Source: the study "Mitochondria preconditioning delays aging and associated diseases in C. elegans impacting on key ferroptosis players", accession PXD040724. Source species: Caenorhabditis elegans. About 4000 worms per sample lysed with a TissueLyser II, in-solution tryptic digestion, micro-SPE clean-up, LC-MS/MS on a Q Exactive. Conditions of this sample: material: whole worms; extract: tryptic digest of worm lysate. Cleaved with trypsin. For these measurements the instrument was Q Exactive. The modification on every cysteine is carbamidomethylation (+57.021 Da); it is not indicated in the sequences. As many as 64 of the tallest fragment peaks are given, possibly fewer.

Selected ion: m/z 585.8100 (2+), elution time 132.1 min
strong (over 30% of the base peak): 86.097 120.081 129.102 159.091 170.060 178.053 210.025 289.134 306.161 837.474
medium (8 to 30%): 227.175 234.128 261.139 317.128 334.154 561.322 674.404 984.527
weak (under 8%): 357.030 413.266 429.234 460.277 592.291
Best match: WFYLTDVVK, very strong, 99%
Matched intensity: 59%
Source protein: 3-hydroxyanthranilate 3,4-dioxygenase (haao-1, Q19341)
Taxon: Caenorhabditis elegans
Order taken from the database: D6-K9
Peak assignments: imm L/I 86.097, imm F 120.081, y1-H2O 129.102, imm W 159.091, a2 306.161, b2 334.154, internal LTDV 429.234, y4 460.277, y5 561.322, b4-H2O 592.291, y6 674.404, y7 837.474, y8 984.527